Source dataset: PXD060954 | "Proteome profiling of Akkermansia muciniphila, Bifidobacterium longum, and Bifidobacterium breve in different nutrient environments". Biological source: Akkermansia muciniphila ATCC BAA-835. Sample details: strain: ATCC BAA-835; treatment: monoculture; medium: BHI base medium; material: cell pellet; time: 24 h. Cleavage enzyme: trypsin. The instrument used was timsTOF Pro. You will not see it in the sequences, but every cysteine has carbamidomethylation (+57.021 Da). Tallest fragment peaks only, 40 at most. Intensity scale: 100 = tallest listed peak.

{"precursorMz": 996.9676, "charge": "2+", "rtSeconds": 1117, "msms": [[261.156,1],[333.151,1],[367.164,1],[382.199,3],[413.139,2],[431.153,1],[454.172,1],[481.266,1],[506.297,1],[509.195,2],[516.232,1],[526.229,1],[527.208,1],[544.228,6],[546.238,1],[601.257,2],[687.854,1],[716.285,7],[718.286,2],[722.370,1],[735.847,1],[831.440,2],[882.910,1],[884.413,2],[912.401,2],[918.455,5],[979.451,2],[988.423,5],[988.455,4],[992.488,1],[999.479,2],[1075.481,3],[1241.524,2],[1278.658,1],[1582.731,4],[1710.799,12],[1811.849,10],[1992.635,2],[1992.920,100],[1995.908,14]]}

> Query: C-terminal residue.
It is tyrosine (Y).

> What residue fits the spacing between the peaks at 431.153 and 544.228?
It works out to 113.075, which fits leucine or isoleucine (L/I) (residue mass 113.084).

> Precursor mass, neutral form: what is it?
Applying (m/z − 1.00728) × 2 yields 1991.921 Da.

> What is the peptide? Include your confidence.
GGNSDLGDPVYSVGHGVVTY [99%]

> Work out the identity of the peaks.
382.199 y3+ | 481.266 y4+ | 831.440 y8+ | 918.455 y9+ | 882.910 y17++ | 431.153 b5+ | 544.228 b6+ | 601.257 b7+ | 716.285 b8+ | 912.401 b10+ | 1075.481 b11+ | 1710.799 b18+ | 1811.849 b19+ | 413.139 b5-H2O+ | 526.229 b6-H2O+ | 527.208 b6-NH3+ | 884.413 a10+ | 988.455 parent-NH3++ | 1992.920 parent+

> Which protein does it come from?
Peptidase M23 (Amuc_0391, B2UNB8), residues 79 to 98.

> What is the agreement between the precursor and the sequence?
Calc. m/z 996.9685, error -0.9 ppm.